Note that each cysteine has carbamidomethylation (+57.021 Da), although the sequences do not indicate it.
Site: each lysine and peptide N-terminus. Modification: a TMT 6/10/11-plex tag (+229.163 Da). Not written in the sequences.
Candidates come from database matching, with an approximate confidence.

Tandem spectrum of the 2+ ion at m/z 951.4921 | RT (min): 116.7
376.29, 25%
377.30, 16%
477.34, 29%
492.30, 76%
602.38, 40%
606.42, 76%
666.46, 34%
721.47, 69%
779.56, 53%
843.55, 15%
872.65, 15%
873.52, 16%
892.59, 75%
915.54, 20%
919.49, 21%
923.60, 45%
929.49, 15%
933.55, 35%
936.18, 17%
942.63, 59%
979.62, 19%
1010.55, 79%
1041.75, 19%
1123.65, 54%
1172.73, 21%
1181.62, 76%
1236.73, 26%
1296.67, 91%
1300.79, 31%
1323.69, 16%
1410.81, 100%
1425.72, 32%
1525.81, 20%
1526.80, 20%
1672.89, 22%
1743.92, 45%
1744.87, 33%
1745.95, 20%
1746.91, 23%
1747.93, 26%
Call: FDSSLLSSDDETK
ID confidence: secure, 99%
Lower-ranked matches: n/a
Mods: only the fixed ones | Chemical formula: C76[13C]8H134N16[15N]2O31 | Precursor mass error: +1.3 ppm | Cleavages seen: 11 of 12 | Protein match: DNA excision repair protein ERCC-5 (ERCC5, P28715) | Location: 556-568 | Precursor neutral mass: 1900.970 Da | Stretches of unproven order: S8-D9
Fragment annotation: y1 376.29, b1 377.30, y2 477.34, b2 492.30, y3 606.42, b4 666.46, y4 721.47, b5 779.56, b6 892.59, y6 923.60, p-H2O++ 942.63, b7 979.62, y7 1010.55, y8 1123.65, b9 1181.62, y9 1236.73, b10 1296.67, y10 1323.69, y11 1410.81, b11 1425.72, y12 1525.81, b12 1526.80

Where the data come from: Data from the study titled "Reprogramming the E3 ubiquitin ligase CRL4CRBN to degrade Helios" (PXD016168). The sample comes from Homo sapiens. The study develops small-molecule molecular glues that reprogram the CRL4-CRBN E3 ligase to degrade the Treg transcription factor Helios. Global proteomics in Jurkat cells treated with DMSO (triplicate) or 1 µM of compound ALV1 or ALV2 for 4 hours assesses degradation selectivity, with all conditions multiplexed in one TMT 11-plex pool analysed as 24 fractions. Protein digestion was performed with trypsin. Note that the data were acquired on Orbitrap Fusion Lumos with CID fragmentation. Fragment m/z values are accurate only to about 0.5.